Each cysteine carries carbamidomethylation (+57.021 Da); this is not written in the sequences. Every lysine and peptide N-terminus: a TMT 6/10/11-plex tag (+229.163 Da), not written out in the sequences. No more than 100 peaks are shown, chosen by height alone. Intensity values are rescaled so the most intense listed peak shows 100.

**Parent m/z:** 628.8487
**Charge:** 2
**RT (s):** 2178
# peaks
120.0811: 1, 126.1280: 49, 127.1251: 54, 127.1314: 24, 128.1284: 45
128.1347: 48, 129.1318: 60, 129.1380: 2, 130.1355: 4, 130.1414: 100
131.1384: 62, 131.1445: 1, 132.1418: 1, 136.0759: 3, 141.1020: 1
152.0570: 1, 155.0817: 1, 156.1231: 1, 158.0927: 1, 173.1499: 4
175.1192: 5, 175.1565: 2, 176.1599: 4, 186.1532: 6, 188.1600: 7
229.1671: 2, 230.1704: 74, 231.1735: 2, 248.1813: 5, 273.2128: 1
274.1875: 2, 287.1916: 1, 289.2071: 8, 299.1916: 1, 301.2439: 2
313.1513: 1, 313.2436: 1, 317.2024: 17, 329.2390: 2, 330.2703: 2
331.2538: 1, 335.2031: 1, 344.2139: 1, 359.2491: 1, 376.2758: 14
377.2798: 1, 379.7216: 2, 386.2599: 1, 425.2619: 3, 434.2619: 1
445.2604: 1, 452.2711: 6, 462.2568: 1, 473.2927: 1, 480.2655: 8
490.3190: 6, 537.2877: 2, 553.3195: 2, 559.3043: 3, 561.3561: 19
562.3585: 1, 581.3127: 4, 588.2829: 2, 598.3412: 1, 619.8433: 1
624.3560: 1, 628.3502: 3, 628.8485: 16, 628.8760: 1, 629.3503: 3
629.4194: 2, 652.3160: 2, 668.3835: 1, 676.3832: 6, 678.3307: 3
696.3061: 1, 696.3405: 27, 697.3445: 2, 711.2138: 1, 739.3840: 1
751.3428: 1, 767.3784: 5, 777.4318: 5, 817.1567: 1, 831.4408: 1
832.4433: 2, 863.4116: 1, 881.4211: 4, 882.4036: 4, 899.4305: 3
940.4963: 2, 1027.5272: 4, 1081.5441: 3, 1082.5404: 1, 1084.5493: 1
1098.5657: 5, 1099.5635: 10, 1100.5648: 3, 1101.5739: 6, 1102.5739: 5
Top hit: SYTDANK (0.99)
Chemical formula: C49[13C]8H91N11[15N]2O18
Precursor mass error: +1.1 ppm
Cleavages seen: 6 of 6
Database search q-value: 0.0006
Measured neutral mass: 1255.683 Da
Termini: one end was not made by the enzyme
Stretches of unproven order: none
Interpreted peaks:
126.1280: tag reporter
127.1251: tag reporter
127.1314: tag reporter
128.1284: tag reporter
128.1347: tag reporter
129.1318: tag reporter
129.1380: tag reporter
130.1355: tag reporter
130.1414: tag reporter
131.1384: tag reporter
131.1445: tag reporter
132.1418: tag reporter+i
136.0759: immonium Y
230.1704: whole tag
231.1735: whole tag+i
289.2071: a1
317.2024: b1
359.2491: y1-NH3
376.2758: y1
377.2798: y1+i
452.2711: a2
462.2568: b2-H2O
473.2927: y2-NH3
480.2655: b2
490.3190: y2
553.3195: a3
561.3561: y3
562.3585: y3+i
581.3127: b3
619.8433: parent-H2O²⁺
628.8485: parent²⁺
629.3503: parent²⁺+i
676.3832: y4
678.3307: b4-H2O
696.3405: b4
697.3445: b4+i
739.3840: a5
767.3784: b5
777.4318: y5
863.4116: b6-H2O
881.4211: b6
940.4963: y6

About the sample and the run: The sample was taken from Mus musculus. Recorded for this sample: material: liver. Enzyme: trypsin. Source instrument: Q Exactive HF.